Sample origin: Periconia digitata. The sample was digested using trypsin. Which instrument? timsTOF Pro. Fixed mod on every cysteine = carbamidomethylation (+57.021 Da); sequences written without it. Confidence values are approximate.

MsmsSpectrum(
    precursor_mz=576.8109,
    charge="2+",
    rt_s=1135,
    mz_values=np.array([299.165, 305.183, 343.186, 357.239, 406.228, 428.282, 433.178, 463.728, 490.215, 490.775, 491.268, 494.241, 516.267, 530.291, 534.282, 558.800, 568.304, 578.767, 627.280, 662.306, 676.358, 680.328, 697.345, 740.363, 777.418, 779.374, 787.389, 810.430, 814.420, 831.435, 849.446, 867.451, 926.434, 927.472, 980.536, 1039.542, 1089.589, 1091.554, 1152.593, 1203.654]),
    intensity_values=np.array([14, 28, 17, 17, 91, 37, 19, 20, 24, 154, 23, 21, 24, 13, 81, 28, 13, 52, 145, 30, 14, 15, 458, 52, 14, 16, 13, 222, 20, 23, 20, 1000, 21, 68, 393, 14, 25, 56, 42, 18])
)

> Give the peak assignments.
mz,ion
305.183,y3
406.228,y4
490.775,y9^2
516.267,y5-H2O
534.282,y5
568.304,parent-NH3^2
680.328,y6-NH3
697.345,y6
810.430,y7
849.446,y8-H2O
867.451,y8
980.536,y9

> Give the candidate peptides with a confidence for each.
ATLGLYQTTGK, 99%

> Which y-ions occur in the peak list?
y3, y4, y5, y6, y7, y8 and y9.

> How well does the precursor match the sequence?
-9.9 ppm, based on a calculated m/z of 576.8166.

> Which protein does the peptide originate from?
Small COPII coat GTPase SAR1 (PDIGIT_LOCUS2613, A0A9W4U484), residues 217 to 227.